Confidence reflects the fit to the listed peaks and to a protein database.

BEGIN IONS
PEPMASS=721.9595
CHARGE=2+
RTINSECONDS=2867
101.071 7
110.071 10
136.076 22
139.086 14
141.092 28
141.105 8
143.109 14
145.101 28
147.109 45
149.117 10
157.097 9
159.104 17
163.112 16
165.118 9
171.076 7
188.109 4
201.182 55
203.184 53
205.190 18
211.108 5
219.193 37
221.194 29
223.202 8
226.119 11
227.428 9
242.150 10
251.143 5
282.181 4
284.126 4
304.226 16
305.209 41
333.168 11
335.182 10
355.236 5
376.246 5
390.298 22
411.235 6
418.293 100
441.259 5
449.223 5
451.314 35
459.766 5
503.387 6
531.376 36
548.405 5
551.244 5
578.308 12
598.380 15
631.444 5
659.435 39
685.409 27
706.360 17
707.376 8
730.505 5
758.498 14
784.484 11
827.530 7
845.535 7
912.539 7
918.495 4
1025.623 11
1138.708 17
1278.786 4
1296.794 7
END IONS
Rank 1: [iTRAQ8plex]-ILQVSFK[iTRAQ8plex]
Match probability: 0.99
Next best: none found
Precursor error: -5.1 ppm; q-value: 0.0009; Precursor neutral mass: 1441.904 Da
Annotated peaks:
- 451.314: y1
- 598.380: y2
- 685.409: y3
- 784.484: y4
- 912.539: y5
- 1025.623: y6
- 418.293: b1
- 531.376: b2
- 659.435: b3
- 758.498: b4
- 845.535: b5
- 827.530: b5-H2O
- 390.298: a1
- 503.387: a2
- 631.444: a3
- 730.505: a4
- 101.071: Imm-Q
- 305.209: tag ion

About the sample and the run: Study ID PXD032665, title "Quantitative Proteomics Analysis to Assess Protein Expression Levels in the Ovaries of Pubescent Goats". The sample under study is from Capra hircus. Conditions of this sample: strain: Anhui white goat; material: ovary; itraq mix: prepubertal and pubertal ovaries. The protease used was trypsin. The instrument used was Q Exactive HF.